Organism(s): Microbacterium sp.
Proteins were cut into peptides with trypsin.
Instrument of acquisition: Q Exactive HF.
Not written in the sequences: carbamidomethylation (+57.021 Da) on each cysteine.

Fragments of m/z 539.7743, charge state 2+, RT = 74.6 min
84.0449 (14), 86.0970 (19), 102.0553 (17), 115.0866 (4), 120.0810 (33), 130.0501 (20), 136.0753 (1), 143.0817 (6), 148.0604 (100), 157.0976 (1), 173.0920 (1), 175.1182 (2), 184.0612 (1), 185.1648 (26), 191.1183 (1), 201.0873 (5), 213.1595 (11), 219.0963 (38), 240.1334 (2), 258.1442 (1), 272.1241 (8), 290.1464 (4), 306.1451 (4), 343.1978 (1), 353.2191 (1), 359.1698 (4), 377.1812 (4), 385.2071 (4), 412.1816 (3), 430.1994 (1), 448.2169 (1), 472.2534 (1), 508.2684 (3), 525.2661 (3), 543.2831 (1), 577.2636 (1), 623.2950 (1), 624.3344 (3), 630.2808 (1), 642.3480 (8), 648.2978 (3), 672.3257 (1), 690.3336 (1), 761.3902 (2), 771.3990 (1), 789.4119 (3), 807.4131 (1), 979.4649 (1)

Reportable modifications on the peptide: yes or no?
No, there is none to report.

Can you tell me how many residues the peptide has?
It has 11 residues.

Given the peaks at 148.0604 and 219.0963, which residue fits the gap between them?
The distance between the peaks is 71.0359, which fits the residue mass of alanine (A), 71.0371.

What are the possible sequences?
1) LVGDVSAFAAE (prob. 0.99)

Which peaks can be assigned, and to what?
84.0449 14 E-H2O immonium
86.0970 19 L/I immonium
102.0553 17 E immonium
115.0866 4 internal-AA-CO
120.0810 33 F immonium
130.0501 20 y1-H2O
136.0753 1 none
143.0817 6 internal-AA
148.0604 100 y1
157.0976 1 none
173.0920 1 none
175.1182 2 none
184.0612 1 none
185.1648 26 a2
191.1183 1 none
201.0873 5 y2-H2O
213.1595 11 b2
219.0963 38 y2
240.1334 2 internal-VSA-H2O
258.1442 1 internal-VSA
272.1241 8 y3-H2O
290.1464 4 none
306.1451 4 internal-SAF
343.1978 1 none
353.2191 1 none
359.1698 4 none
377.1812 4 internal-SAFA
385.2071 4 b4
412.1816 3 none
430.1994 1 none
448.2169 1 none
472.2534 1 none
508.2684 3 none
525.2661 3 none
543.2831 1 none
577.2636 1 y6-H2O
623.2950 1 none
624.3344 3 b7-H2O
630.2808 1 none
642.3480 8 b7
648.2978 3 none
672.3257 1 none
690.3336 1 none
761.3902 2 none
771.3990 1 b8-H2O
789.4119 3 b8
807.4131 1 none
979.4649 1 none
Further peaks fit a co-eluting peptide: VGDAIDFWR, 2+, precursor 539.77. Ions: b2 157.10, y1 175.12, y3 508.27, y4 623.30, y6 807.41, y8 979.46